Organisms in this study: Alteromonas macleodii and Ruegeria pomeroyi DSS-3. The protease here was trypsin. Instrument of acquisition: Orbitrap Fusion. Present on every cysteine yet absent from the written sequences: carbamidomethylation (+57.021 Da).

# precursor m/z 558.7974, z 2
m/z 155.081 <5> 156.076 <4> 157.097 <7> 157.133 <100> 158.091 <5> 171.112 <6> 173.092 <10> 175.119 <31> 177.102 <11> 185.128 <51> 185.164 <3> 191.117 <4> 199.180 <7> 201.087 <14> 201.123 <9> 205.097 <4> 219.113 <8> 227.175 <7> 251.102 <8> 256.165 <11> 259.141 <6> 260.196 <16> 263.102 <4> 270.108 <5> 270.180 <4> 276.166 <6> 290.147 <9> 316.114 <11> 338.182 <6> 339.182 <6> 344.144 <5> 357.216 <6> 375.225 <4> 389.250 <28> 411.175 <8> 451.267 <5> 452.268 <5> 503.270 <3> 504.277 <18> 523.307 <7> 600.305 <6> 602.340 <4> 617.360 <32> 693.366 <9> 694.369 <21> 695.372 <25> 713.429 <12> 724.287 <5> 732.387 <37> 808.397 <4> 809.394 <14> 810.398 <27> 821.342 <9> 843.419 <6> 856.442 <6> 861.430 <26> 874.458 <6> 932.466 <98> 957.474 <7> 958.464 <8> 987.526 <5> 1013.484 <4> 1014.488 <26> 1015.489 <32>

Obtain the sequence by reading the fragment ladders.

Precursor m/z 558.7974 at 2+ works out to 1115.580 Da neutral mass.

With water plus a proton (19.018) as the starting point, the y ladder from the C-terminus reads:
y1 175.119: +156.101 = R
y2 276.166: +101.047 = T
y3 389.250: +113.084 = L/I
y4 504.277: +115.027 = D
y5 617.360: +113.083 = L/I
y6 732.387: +115.027 = D
y7 861.430: +129.043 = E
y8 932.466: +71.036 = A
Mass difference, last y ion to MH+: 184.12 = tentatively A + L/I, order unknown

Take a proton (1.007) as the start and read the b series from the N-terminus:
b2 185.128: +184.121 = tentatively A + L/I, order unknown
b3 256.165: +71.037 = A

These singly charged ions give only part of the sequence: <184.121>AEDLDLTR. Mass does not tell L from I, so L stands for either.

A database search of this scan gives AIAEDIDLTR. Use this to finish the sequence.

AI accounts for the 184.121 gap (calc. 184.121).
The peptide's calculated mass is 1115.582 Da.

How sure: secure, 99%
Marked peaks: 175.12 y(1); 276.17 y(2); 389.25 y(3); 504.28 y(4); 617.36 y(5); 732.39 y(6); 861.43 y(7); 932.47 y(8); 185.13 b(2); 256.17 b(3); 158.09 y(1)-17; 259.14 y(2)-17; 843.42 y(7)-18; 157.13 a(2); 173.09 internal AE-28; 201.09 internal AE; 316.11 internal AED; 344.14 internal DID